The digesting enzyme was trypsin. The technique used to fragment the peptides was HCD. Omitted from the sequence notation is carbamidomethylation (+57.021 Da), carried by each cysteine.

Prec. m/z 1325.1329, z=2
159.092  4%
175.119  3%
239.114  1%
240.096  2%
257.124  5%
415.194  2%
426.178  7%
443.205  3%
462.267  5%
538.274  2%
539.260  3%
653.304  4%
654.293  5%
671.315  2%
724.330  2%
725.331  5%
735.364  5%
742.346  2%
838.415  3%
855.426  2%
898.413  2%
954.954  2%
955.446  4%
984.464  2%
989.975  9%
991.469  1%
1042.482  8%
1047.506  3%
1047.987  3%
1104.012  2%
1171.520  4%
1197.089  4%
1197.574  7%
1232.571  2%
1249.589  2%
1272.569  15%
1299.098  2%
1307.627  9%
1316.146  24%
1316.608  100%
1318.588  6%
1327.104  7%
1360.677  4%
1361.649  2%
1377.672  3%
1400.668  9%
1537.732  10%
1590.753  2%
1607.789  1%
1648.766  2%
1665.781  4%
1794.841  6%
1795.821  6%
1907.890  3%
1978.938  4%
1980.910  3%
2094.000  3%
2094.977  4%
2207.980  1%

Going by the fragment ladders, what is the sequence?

The precursor has m/z 1325.1329 and charge 2+, which gives a neutral mass of 2648.251 Da.

y series, C-terminal end first, starting from the mass of water plus a proton (19.018):
y1 175.119: +156.101 = R
y? 462.267: +287.148 = maybe M + R; order not shown
y? 735.364: +273.097 = maybe C(+57.02) + L/I, or S + W; order not shown
y? 898.413: +163.049 = Y
y? 955.446: +57.033 = G
y? 1042.482: +87.036 = S
y? 1171.520: +129.038 = E
y? 1272.569: +101.049 = T
y? 1400.668: +128.099 = K
y? 1537.732: +137.064 = H
y? 1665.781: +128.049 = Q
y? 1794.841: +129.060 = E
y? 2094.000: +299.159 = maybe L/I + W; order not shown
From the last y ion up to MH+: 555.26 = a gap, not read here

b ladder, read from the N-terminal end, beginning with a proton (1.007):
b2 257.124: +256.117 = perhaps Q + Q
b3 443.205: +186.081 = W
b5 671.315: +228.110 = maybe D + L/I, or E + V, or M + P; order not shown
b6 742.346: +71.031 = A
b7 855.426: +113.080 = L/I
b8 984.464: +129.038 = E
b10 1249.589: +265.125 = maybe H + Q; order not shown
b11 1377.672: +128.083 = K

Across the two ladders, b 443.205 to the complement of y 2094.000: 113.06 = L/I
Across the two ladders, b 671.315 to the complement of y 2094.000: 115.05 = D

So far the sequence reads [256.117]WLDALEQHKTESGY[273.097][287.148]R, with masses in place of the unread parts. Each L may be isoleucine.

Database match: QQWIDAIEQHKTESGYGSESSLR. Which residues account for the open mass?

256.117 Da is QQ, whose residues add up to 256.117.
273.097 Da is GSE, whose residues add up to 273.096.
287.148 Da is SSL, whose residues add up to 287.148.
Total: 2648.247 Da calculated, 2648.251 Da from the precursor.

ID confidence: firm, 99%
Fragment annotation: 159.092 imm(W); 175.119 y1; 239.114 b2-H2O; 240.096 b2-NH3; 257.124 b2; 426.178 b3-NH3; 443.205 b3; 462.267 y4; 538.274 b4-H2O; 539.260 b4-NH3; 653.304 b5-H2O; 654.293 b5-NH3; 671.315 b5; 724.330 b6-H2O; 725.331 b6-NH3; 735.364 y7; 742.346 b6; 838.415 b7-NH3; 855.426 b7; 898.413 y8; 955.446 y9; 984.464 b8; 989.975 y18²⁺; 1042.482 y10; 1047.506 y19²⁺; 1104.012 y20²⁺; 1171.520 y11; 1197.089 y21²⁺; 1232.571 b10-NH3; 1249.589 b10; 1272.569 y12; 1316.146 p-H2O²⁺; 1316.608 p-NH3²⁺; 1360.677 b11-NH3; 1377.672 b11; 1400.668 y13; 1537.732 y14; 1590.753 b13-NH3; 1607.789 b13; 1648.766 y15-NH3; 1665.781 y15; 1794.841 y16; 1907.890 y17; 1978.938 y18; 2094.000 y19